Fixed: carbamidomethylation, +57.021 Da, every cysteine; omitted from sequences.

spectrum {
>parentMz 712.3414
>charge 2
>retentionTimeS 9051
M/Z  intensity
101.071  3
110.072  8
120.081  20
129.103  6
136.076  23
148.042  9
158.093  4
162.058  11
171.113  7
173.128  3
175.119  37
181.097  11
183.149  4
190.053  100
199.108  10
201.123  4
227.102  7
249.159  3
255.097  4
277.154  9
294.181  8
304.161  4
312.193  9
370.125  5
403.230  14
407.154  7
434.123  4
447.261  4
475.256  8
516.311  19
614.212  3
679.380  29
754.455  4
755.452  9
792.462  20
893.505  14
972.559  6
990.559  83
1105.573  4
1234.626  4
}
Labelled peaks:
175.119,y1 +R
304.161,y2 +E
403.230,y3 +V
516.311,y4 +I
679.380,y5 +Y
792.462,y6 +L
893.505,y7 +T
447.261,y7^2
990.559,y8 +P
1105.573,y9 +D
1234.626,y10 +E
190.053,b1 +(+42.01)-M(+15.99)
434.123,b3 +ED
158.093,y1-17
972.559,y8-18
255.097,b2-64
370.125,b3-64
614.212,b5-18
162.058,a1
171.113,internal PT-28
181.097,internal PT-18
199.108,internal PT
249.159,internal LY-28
277.154,internal LY
294.181,internal PTL-18
312.193,internal PTL
475.256,internal PTLY
136.076,imm(Y)
Call: (+42.01)-M(+15.99)EDPTLYIVER
Estimated probability: 99%
Could also be: none
Mods: acetylation on the N-terminus and oxidation on M1
Chemical formula: C62H98N14O22S
Calculated monoisotopic mass: 1422.6701 Da
Precursor error: -1.3 ppm
From protein: Caveolae-associated protein 1 (CAVIN1, Q6NZI2)
Protein positions: 1-11
Measured neutral mass: 1422.668 Da
Residues whose order the peaks leave open: none

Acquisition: The sample originates from Homo sapiens. Proteolytic enzyme: trypsin. Fragmentation was carried out by HCD.